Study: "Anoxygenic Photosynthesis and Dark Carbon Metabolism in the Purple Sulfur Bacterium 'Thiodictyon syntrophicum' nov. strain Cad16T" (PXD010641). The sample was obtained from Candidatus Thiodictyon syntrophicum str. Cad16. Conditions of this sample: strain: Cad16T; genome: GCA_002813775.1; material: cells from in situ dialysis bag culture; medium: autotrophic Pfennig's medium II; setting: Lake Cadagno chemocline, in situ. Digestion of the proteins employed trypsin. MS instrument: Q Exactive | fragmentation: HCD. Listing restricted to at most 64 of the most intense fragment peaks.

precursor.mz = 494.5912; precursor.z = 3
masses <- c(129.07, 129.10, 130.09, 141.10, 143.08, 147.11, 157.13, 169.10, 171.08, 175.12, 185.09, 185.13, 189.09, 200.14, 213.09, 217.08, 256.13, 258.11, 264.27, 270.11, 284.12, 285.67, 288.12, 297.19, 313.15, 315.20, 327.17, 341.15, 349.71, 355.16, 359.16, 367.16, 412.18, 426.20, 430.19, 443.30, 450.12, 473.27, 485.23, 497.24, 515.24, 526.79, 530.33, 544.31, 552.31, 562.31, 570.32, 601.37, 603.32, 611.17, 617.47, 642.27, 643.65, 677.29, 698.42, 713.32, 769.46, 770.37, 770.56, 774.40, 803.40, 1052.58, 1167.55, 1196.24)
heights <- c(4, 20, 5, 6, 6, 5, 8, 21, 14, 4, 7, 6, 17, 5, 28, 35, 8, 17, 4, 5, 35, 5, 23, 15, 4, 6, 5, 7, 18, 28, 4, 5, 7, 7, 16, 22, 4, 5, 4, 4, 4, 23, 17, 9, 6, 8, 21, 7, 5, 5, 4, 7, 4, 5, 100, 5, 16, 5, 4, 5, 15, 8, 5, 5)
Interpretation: TDAAAPDAAPASPAKK (almost certain)
Mods: none; Molecular formula: C63H104N18O23; Mass error: -0.3 ppm; Backbone bonds with an ion: 11 of 15; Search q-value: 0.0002; Species: Candidatus Thiodictyon; Precursor neutral mass: 1480.752 Da; Order not fixed by the main ion series: T1-D2, P6-D7, P13-K15
Annotation: y1 at 147.11, y4 at 443.30, y5 at 530.33, y6 at 601.37, y7 at 698.42, y7²⁺ at 349.71, y8 at 769.46, y11 at 1052.58, y11²⁺ at 526.79, y12²⁺ at 562.31, b2 at 217.08, b3 at 288.12, b4 at 359.16, b5 at 430.19, b7 at 642.27, y1-H2O at 129.10, y1-NH3 at 130.09, b3-H2O at 270.11, b4-H2O at 341.15, b5-H2O at 412.18, a2 at 189.09, int. AP-CO at 141.10, int. AA at 143.08, int. AP at 169.10, int. SP at 185.09, int. AK at 200.14, int. PD at 213.09, int. PAS at 256.13, int. DAA at 258.11, int. APD at 284.12, int. PAK at 297.19, int. APAS at 327.17, int. AAPD at 355.16, int. PASPAK at 552.31